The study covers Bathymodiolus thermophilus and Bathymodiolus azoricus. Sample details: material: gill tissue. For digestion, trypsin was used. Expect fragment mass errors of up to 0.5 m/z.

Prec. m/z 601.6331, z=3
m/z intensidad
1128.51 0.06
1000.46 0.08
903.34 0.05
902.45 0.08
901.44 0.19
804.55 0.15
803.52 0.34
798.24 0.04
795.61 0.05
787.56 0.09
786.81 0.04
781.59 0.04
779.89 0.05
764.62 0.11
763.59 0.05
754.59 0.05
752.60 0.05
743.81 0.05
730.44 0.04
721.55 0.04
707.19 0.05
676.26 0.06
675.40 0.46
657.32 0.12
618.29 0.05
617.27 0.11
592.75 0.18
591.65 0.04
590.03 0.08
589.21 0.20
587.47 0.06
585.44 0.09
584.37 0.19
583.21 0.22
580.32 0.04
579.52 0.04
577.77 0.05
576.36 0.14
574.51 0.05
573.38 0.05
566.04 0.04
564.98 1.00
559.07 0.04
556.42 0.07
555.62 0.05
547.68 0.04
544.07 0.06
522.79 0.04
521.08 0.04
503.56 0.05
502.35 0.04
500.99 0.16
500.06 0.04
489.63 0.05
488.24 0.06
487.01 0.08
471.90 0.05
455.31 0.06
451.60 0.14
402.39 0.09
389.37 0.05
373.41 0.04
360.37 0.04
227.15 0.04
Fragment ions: y9(2+) 564.98, b6 675.40, y6 803.52, b8 901.44, b9(2+) 500.99, y6 isotope 804.55, b5 576.36, b8(2+) or y7(2+) 451.60, b6-H2O 657.32, y5 617.27, b13(2+) 764.62, y6(2+) 402.39, b9 1000.46, b6 isotope 676.26, y9 1128.51, y5 isotope 618.29, y3 389.37, y4 502.35, b3 360.37
Suggested sequence: MVESEVPEVWDILEK (confident, 99%)
PTMs: none
Monoisotopic mass: 1801.8808 Da
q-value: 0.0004